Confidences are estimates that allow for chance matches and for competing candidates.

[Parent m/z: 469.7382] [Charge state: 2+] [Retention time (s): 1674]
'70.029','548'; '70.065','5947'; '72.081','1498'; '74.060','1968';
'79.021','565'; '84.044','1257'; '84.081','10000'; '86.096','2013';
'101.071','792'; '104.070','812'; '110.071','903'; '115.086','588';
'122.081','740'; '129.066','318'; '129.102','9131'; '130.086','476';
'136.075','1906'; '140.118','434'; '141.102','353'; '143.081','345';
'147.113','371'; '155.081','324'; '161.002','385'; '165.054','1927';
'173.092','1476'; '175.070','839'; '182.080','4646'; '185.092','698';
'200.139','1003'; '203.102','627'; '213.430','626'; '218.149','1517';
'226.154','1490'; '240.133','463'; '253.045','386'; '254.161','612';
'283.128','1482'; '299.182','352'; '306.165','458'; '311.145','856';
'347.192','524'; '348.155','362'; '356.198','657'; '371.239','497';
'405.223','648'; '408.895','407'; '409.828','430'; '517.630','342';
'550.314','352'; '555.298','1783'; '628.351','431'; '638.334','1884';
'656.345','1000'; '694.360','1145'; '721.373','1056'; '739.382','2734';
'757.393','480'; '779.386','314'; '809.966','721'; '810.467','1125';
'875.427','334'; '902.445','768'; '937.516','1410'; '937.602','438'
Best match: AARAGQTTY, high
Modifications: none | Chemical formula: C39H63N13O14 | Matched intensity: 27% | Backbone bonds with an ion: 5 of 8 | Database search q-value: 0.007 | Precursor neutral mass: 937.462 Da | Order taken from the database: A4-Q6
Assigned peaks:
182.08  y1
283.13  y2
143.08  b2
299.18  b3
555.30  b6
656.35  b7
757.39  b8
638.33  b7-H2O
739.38  b8-H2O
115.09  a2
628.35  a7
74.06  imm(T)
84.04  imm(Q-NH3)
101.07  imm(Q)
136.08  imm(Y)

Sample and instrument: The study covers Homo sapiens and Human immunodeficiency virus 1. Sample details: strain: CD4.221-C*12:02; material: B lymphoblastoid cells; treatment: HIV-1 NL4-3 infection; genotype: virus wild type; time: 3 days post infection; extract: HLA class I peptides (W6/32 immunoprecipitation); fraction: odd fraction pool. Data were acquired on peptides that had not been treated with a protease. Spectrometer: Q Exactive HF.